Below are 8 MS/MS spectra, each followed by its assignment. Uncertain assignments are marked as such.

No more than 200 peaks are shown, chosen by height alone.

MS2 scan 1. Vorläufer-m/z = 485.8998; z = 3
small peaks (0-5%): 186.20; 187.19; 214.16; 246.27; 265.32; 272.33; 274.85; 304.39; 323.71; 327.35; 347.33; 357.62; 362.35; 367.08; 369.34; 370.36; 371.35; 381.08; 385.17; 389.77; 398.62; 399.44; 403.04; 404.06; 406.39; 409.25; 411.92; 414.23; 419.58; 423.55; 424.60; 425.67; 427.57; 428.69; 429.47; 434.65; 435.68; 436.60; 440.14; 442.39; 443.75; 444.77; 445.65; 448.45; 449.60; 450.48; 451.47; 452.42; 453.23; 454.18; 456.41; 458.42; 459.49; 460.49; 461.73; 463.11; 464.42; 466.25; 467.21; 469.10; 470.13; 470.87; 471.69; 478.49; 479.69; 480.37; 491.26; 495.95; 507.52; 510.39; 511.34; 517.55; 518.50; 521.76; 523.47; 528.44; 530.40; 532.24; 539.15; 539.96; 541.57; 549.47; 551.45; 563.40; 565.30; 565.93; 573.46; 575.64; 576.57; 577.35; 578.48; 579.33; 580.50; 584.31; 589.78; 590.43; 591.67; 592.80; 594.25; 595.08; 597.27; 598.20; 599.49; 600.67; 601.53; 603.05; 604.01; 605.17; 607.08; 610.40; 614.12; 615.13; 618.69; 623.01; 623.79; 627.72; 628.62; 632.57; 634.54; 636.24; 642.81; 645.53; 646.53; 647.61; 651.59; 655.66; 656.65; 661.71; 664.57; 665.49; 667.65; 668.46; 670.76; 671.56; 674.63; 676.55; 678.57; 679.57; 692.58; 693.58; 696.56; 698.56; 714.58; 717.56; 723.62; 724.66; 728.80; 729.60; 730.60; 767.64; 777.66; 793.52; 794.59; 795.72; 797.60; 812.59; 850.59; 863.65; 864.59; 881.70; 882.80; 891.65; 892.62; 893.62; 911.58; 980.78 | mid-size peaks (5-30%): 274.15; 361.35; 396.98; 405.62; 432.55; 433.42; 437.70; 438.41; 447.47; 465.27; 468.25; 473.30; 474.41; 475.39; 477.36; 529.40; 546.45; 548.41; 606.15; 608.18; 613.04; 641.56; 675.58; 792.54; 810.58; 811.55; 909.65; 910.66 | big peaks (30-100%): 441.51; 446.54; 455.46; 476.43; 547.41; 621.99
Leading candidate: NVIHGSDSVAN(+0.98)GER
Probability correct: 0.98
Competing matches: none close
PTMs: deamidation on N11
Formula: C58H94N20O24
Assignments:
- y3, 361.35
- y4, 476.43
- y5, 547.41
- y5++, 274.15
- y6, 646.53
- y9++, 468.25
- y12++, 621.99
- b2, 214.16
- b4, 464.42
- b7, 723.62
- b8, 810.58
- b9, 909.65
- b9++, 455.46
- y5-H2O, 529.40
- b9-H2O++ or b4-H2O, 446.54
- y4 isotope, 477.36
- y6 isotope, 647.61
- b7 isotope, 724.66
- b8 isotope, 811.55
- b9 isotope, 910.66

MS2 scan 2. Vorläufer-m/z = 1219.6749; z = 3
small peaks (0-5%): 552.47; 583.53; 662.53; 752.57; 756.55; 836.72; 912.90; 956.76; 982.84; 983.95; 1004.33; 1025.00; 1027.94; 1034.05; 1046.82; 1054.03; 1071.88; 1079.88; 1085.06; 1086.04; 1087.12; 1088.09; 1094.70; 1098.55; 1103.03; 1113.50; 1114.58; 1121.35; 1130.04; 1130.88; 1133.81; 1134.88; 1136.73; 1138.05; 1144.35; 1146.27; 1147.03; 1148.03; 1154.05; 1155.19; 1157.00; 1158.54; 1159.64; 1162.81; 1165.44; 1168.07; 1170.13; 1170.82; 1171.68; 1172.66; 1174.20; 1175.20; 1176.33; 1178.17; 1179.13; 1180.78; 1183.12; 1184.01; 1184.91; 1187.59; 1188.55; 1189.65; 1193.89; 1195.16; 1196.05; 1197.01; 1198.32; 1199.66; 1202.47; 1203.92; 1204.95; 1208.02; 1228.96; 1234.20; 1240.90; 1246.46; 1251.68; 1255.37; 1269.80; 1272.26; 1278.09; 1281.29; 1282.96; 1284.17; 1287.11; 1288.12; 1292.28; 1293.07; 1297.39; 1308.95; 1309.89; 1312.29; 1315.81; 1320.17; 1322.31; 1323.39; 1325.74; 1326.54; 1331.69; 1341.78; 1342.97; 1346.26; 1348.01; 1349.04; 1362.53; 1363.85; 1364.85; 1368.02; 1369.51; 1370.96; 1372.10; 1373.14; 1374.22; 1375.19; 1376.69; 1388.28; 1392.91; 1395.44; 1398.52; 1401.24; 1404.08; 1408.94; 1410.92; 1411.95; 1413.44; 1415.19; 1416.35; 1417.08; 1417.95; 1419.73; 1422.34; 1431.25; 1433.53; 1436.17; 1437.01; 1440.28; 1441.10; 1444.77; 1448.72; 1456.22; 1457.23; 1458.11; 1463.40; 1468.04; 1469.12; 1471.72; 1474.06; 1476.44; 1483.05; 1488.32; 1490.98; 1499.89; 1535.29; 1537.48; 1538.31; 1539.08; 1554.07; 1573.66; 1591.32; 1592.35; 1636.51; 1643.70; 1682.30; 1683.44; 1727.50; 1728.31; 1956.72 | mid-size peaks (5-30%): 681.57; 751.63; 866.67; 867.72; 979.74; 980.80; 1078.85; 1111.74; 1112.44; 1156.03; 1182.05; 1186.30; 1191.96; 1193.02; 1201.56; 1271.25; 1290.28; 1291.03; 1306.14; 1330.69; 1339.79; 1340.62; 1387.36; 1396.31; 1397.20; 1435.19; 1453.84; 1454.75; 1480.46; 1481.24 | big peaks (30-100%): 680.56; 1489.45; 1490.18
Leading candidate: VTRPVLGITFAPEQ(+0.98)SVEQLGVSGVLVLDAPPGGPAGK
Probability correct: 0.40
Competing matches: VTRPVLGITFAPEQSVEQ(+0.98)LGVSGVLVLDAPPGGPAGK [0.25]
Localization is not certain.
Assignments under the best match:
- y8, 680.56
- y9, 751.63
- y10, 866.67
- y11, 979.74
- y12, 1078.85
- y13, 1191.96
- y15, 1348.01
- b8, 836.72
- b25++, 1290.28
- b26++, 1339.79
- b27++, 1396.31
- b28++, 1453.84
- b29++, 1489.45
- b29-H2O++, 1480.46
- b22++ or b11, 1156.03
- y8 isotope, 681.57
- y9 isotope, 752.57
- y10 isotope, 867.72
- y11 isotope, 980.80
- y12 isotope, 1079.88
- y13 isotope, 1193.02
- y15 isotope, 1349.04

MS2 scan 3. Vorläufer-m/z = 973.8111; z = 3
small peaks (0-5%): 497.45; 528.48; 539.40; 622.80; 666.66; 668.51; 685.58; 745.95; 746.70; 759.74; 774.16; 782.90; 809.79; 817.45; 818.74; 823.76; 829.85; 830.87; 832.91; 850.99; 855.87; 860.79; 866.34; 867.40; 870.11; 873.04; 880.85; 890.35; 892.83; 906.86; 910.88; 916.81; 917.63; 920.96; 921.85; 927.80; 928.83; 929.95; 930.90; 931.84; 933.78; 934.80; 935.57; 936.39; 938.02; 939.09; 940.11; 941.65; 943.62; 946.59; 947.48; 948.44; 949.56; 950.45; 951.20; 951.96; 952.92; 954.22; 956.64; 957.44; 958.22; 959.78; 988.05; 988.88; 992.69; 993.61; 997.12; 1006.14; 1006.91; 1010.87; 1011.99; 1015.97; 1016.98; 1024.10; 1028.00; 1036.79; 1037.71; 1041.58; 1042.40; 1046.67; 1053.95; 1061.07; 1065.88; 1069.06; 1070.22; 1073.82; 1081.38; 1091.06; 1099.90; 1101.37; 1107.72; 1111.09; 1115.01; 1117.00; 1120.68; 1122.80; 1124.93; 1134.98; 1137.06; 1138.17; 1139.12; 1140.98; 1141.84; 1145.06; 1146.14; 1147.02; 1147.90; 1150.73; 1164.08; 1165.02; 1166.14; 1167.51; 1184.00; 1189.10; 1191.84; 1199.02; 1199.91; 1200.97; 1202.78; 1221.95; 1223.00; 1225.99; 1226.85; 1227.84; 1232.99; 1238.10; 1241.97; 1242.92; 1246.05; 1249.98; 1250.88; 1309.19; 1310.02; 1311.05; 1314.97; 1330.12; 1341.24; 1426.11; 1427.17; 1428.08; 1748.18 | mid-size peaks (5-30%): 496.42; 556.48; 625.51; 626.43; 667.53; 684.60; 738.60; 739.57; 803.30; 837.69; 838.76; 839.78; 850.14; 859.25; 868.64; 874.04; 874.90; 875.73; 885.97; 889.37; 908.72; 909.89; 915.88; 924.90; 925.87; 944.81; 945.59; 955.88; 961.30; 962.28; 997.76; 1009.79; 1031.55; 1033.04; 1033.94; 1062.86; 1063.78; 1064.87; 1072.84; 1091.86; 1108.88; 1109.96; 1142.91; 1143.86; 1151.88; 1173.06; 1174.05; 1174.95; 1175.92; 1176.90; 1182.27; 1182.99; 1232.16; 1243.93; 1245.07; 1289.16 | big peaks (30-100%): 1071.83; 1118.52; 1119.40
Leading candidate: WGVNVQPYSGSPAN(+0.98)FAAYTAVLEPHSR
Probability correct: 0.75
Competing matches: WGVNVQ(+0.98)PYSGSPANFAAYTAVLEPHSR [0.05]
Localization is not certain.
Assignments under the best match:
- y4, 496.42
- y5, 625.51
- y6, 738.60
- y7, 837.69
- y8, 908.72
- y9, 1009.79
- y11, 1243.93
- y12, 1314.97
- y21++, 1118.52
- y22++, 1182.99
- b5, 556.48
- b6, 684.60
- b8, 944.81
- b17++, 874.90
- y21-H2O++, 1109.96
- b6-NH3, 667.53
- b10-NH3, 1071.83
- y4 isotope, 497.45
- y5 isotope, 626.43
- b6-NH3 isotope, 668.51
- b6 isotope, 685.58
- y6 isotope, 739.57
- y7 isotope, 838.76
- y8 isotope, 909.89
- y9 isotope, 1010.87
- b10-NH3 isotope, 1072.84
- y11 isotope, 1245.07

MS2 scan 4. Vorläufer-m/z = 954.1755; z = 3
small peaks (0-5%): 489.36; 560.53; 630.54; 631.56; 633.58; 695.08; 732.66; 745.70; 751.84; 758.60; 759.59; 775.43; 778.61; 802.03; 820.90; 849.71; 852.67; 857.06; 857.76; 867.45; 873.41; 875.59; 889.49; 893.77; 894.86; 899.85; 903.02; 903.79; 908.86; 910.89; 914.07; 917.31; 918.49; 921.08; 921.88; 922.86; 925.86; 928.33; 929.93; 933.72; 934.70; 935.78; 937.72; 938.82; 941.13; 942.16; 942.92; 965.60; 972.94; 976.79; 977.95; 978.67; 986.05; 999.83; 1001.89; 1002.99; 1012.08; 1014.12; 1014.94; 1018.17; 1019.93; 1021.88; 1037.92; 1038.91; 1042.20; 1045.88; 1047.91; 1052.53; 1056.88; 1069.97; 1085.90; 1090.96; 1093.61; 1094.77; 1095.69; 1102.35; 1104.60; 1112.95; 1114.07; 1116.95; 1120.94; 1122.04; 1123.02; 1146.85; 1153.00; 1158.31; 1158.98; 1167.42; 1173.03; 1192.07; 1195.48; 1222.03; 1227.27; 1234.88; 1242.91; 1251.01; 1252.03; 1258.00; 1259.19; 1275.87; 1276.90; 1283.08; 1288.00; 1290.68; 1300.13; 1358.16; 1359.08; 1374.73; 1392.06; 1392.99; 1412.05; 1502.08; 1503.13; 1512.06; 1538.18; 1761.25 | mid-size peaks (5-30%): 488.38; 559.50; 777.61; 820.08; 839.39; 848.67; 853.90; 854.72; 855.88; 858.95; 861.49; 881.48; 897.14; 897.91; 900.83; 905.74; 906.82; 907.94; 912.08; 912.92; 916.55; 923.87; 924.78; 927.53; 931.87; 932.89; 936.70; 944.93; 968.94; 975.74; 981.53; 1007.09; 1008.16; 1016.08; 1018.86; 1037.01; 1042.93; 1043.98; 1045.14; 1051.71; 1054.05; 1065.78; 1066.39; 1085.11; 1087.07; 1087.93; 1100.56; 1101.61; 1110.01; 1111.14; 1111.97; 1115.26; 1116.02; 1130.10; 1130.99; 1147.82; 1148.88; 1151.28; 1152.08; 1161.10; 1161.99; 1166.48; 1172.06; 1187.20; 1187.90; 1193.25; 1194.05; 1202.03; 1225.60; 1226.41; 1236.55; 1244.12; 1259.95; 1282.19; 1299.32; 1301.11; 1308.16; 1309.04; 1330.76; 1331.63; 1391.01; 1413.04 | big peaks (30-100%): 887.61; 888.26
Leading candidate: ISPLEVDAVLLAHPAVSEAVAFAAPDEK via the M+1 peak
Probability correct: 0.99
Competing matches: none close
PTMs: none
Formula: C130H207N31O41
Assignments:
- y4, 488.38
- y7, 777.61
- y23++, 1161.10
- y24++, 1225.60
- y26+++, 887.61
- y4 isotope, 489.36
- y7 isotope, 778.61

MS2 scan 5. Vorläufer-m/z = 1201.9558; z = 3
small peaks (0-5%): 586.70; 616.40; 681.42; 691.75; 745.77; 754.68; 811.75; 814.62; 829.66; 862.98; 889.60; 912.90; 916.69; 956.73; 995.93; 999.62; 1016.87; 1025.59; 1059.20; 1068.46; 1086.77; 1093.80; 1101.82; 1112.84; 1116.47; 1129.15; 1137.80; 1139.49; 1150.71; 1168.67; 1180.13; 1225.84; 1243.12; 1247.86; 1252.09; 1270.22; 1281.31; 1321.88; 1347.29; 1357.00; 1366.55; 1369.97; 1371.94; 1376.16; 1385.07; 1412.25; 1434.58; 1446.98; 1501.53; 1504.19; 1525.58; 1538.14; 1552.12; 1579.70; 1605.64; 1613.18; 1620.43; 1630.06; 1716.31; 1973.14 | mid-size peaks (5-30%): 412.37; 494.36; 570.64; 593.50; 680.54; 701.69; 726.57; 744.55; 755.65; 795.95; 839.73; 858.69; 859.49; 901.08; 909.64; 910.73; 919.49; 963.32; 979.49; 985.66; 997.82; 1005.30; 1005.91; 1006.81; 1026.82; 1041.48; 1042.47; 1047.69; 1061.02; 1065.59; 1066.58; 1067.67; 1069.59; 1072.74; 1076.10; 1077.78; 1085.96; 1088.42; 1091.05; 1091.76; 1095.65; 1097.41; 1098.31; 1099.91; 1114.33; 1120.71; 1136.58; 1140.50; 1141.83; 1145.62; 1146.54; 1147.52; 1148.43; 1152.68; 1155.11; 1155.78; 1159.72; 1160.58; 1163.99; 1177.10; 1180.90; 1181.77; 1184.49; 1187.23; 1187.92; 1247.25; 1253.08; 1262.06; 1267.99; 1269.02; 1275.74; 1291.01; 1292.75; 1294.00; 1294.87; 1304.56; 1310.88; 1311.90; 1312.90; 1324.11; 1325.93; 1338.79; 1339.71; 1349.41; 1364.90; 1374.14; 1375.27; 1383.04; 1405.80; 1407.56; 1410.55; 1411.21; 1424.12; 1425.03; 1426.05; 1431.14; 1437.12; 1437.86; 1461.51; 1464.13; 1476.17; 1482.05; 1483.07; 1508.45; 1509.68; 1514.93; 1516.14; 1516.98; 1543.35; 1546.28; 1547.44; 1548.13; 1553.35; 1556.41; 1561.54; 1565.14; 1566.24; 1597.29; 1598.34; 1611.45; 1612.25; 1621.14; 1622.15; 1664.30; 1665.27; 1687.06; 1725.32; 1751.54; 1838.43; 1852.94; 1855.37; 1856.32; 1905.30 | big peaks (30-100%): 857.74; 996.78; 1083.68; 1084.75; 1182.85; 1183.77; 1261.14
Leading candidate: IQGIGAGFIPSILDVEILDEVIQVSSNDSVEM(+15.99)AK via the M+1 peak
Probability correct: 0.30
Competing matches: IQGIGAGFIPSILDVEILDEVIQ(+0.98)VSSNDSVEM(+15.99)AK [0.05]
The extra dalton could be deamidation or an isotope peak.
Assignments under the best match:
- y5, 593.50
- y6, 680.54
- y8, 909.64
- y9, 996.78
- y10, 1083.68
- y11, 1182.85
- y12, 1310.88
- y13, 1424.12
- y25++, 1374.14
- b8, 744.55
- b9, 857.74
- b13, 1267.99
- b14, 1383.04
- b15, 1482.05
- b20++, 1041.48
- b21++, 1091.05
- b22++, 1147.52
- b24++, 1261.14
- y12-H2O, 1292.75
- b9-H2O, 839.73
- y25-H2O++ or b14-H2O, 1364.90
- y6 isotope, 681.42
- b9 isotope, 858.69
- y8 isotope, 910.73
- y10 isotope, 1084.75
- b13 isotope, 1269.02
- y12 isotope, 1311.90
- y13 isotope, 1425.03
- b15 isotope, 1483.07

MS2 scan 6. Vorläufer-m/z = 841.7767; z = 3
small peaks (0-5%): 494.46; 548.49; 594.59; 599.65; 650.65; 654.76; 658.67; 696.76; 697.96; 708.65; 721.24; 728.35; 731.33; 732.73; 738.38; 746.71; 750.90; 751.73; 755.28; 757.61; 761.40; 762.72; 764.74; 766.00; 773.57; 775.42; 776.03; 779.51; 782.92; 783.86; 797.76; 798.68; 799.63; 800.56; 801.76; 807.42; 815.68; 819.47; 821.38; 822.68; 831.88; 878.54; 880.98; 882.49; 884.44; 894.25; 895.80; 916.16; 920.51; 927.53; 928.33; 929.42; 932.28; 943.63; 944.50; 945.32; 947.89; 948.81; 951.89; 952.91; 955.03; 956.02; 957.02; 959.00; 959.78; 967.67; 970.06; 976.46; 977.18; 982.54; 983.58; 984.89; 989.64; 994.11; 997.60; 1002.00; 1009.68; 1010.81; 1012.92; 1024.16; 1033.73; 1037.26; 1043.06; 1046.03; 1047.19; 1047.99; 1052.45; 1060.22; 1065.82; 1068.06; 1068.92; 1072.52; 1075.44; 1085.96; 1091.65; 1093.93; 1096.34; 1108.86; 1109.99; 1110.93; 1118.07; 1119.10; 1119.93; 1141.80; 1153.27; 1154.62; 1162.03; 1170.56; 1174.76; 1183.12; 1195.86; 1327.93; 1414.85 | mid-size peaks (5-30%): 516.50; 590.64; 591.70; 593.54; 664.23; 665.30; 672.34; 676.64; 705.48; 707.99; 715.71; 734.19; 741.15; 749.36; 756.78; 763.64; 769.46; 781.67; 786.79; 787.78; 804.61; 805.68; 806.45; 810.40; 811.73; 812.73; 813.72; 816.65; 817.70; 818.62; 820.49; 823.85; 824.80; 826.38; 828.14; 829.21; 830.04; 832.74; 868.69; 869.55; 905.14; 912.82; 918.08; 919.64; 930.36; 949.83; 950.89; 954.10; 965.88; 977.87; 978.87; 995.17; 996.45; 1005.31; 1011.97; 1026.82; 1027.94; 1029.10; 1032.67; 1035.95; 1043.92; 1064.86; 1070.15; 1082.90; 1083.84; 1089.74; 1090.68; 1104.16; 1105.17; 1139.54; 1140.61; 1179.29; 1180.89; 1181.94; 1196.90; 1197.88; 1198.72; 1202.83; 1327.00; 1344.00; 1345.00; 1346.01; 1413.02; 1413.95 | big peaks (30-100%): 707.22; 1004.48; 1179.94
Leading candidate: TVLAMPEN(+0.98)GIGLFPDVGFAYIAAR
Probability correct: 0.45
Competing matches: TVLAMPENGIGLFPDVGFAYIAAR via the M+1 peak [0.45]
The extra dalton could be deamidation or an isotope peak.
Assignments under the best match:
- y5, 593.54
- y7, 811.73
- y8, 868.69
- y11, 1179.94
- y14++, 749.36
- y19++, 1004.48
- b5, 516.50
- y9-H2O, 949.83
- y11++ or b12-H2O++, 590.64
- y12++ or b13-H2O++, 664.23
- y5 isotope, 594.59
- y7 isotope, 812.73
- y8 isotope, 869.55
- y11 isotope, 1180.89

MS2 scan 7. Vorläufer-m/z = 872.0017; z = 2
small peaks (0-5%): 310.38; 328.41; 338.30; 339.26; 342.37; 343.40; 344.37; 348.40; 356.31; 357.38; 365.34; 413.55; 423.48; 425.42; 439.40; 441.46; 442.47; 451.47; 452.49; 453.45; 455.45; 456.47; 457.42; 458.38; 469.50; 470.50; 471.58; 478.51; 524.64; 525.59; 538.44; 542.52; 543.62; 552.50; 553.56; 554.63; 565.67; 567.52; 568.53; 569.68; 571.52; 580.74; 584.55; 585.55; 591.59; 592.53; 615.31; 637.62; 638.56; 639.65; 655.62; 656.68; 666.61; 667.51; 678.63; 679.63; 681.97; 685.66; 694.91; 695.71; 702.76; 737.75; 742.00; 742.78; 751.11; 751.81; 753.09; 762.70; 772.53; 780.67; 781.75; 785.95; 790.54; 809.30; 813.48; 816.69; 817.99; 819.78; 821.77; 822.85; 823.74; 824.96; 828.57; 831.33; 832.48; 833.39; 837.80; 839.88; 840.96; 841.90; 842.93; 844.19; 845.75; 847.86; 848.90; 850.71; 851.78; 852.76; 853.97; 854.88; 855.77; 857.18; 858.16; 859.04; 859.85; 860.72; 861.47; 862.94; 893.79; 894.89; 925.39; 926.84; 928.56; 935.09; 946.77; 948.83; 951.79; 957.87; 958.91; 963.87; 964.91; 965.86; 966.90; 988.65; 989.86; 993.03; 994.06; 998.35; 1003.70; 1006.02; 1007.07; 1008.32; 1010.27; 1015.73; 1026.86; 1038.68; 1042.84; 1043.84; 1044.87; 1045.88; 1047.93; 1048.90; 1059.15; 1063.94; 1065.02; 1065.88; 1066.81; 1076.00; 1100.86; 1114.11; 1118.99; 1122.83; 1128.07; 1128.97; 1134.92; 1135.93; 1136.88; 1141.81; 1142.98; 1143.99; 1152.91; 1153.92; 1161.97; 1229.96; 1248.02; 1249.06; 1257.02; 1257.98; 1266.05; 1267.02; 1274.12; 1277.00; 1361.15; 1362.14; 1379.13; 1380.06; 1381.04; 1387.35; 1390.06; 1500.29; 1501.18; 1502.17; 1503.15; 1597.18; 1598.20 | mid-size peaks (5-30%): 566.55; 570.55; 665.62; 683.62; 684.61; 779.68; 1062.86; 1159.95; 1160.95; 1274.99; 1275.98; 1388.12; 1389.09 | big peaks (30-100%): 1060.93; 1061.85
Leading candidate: EIIIDVPLATSLIW(+31.99)K
Probability correct: 0.90
Competing matches: none close
PTMs: dioxidation on W14
Formula: C82H135N17O24
Assignments:
- y5, 678.63
- y6, 779.68
- y7, 850.71
- y9, 1060.93
- y10, 1159.95
- y11, 1274.99
- y12, 1388.12
- y13, 1501.18
- y13++, 751.11
- b3, 356.31
- b5, 584.55
- b6, 683.62
- b7, 780.67
- b9, 964.91
- y9-H2O, 1042.84
- b3-H2O, 338.30
- b4-H2O, 451.47
- b5-H2O, 566.55
- b6-H2O, 665.62
- a6, 655.62
- b3 isotope, 357.38
- b4-H2O isotope, 452.49
- b5 isotope, 585.55
- b6-H2O isotope, 666.61
- y5 isotope, 679.63
- b6 isotope, 684.61
- b7 isotope, 781.75
- b9 isotope, 965.86
- y9-H2O isotope, 1043.84
- y9 isotope, 1061.85
- y10 isotope, 1160.95
- y11 isotope, 1275.98
- y13 isotope, 1502.17

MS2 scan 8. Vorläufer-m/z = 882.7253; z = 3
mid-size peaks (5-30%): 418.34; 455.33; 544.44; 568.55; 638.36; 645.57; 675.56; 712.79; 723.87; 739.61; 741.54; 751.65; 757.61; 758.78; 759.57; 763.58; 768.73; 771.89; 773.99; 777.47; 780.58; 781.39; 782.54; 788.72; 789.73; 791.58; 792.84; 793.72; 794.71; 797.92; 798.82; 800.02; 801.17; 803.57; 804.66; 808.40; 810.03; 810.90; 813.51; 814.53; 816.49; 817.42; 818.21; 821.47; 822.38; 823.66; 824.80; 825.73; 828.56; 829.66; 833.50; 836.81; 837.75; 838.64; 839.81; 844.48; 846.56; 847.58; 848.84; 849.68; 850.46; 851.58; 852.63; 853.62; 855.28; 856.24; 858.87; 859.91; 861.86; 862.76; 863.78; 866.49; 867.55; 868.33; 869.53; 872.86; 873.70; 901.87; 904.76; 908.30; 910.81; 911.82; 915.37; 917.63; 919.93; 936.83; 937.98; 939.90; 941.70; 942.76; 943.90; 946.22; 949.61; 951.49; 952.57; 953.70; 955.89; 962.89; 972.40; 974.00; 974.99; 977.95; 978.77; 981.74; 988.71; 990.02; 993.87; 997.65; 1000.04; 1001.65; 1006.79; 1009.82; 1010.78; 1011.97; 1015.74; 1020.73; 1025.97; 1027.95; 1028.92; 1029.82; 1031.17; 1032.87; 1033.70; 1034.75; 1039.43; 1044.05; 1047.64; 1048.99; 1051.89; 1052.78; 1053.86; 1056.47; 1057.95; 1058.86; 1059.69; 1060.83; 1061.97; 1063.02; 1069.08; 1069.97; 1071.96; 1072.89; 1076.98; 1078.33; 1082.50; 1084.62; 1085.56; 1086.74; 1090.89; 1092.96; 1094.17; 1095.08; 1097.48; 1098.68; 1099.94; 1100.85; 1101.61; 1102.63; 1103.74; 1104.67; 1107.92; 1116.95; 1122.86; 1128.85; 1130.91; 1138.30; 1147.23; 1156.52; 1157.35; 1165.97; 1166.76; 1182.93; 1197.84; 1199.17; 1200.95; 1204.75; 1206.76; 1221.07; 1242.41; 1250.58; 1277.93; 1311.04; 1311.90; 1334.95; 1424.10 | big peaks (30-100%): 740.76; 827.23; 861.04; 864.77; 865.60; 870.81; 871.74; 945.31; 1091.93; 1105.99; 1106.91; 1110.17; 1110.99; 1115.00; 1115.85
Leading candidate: unassigned

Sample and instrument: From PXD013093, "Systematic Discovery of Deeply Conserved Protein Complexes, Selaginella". Species sampled: Selaginella moellendorffii. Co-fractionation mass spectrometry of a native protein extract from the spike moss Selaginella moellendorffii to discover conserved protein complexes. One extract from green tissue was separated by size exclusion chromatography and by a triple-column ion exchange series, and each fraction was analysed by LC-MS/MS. Enzyme used for proteolysis: trypsin. Instrument for these spectra: Orbitrap Fusion Lumos. Low-resolution MS/MS; allow 0.5 m/z on fragment masses.